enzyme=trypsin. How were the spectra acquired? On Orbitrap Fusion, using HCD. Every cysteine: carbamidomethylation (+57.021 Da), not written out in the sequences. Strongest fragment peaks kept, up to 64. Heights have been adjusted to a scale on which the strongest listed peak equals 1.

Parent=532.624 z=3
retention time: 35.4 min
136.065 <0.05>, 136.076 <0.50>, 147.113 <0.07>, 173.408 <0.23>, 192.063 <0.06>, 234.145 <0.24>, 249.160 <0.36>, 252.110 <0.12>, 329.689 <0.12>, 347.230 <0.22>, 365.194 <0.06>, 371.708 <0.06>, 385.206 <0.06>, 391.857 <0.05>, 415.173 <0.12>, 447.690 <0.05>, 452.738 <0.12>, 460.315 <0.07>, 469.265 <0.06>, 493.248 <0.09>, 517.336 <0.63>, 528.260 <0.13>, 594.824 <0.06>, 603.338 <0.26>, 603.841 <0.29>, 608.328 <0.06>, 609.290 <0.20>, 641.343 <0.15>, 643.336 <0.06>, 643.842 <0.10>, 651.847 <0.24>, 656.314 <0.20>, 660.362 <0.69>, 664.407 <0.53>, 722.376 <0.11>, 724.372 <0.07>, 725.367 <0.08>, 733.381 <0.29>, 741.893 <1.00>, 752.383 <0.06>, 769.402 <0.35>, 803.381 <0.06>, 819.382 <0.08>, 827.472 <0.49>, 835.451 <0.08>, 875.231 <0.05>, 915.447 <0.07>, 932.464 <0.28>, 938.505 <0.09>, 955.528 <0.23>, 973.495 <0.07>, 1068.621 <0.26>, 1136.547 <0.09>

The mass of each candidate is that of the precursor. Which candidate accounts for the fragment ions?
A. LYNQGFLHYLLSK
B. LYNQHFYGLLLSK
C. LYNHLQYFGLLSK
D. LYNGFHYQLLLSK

Candidate C: LYNHLQYFGLLSK. Compare the matched b and y ions: 10 for A, 11 for B, 18 for C and 9 for D.

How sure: secure
Annotation:
136.076	immonium Y
147.113	y1
234.145	y2
249.160	a2
252.110	int. NH
347.230	y3
365.194	int. NHL
385.206	b6²⁺
415.173	int. YNH
460.315	y4
469.265	y8-H2O²⁺
517.336	y5
528.260	b4
594.824	y10-NH3²⁺
603.338	y10²⁺
603.841	y10²⁺ iso1
641.343	b5
651.847	y11-NH3²⁺
660.362	y11²⁺
664.407	y6
733.381	y12-NH3²⁺
741.893	y12²⁺
752.383	b6-NH3
769.402	b6
827.472	y7
915.447	b7-NH3
932.464	b7
938.505	y8-NH3
955.528	y8
1068.621	y9
1136.547	b9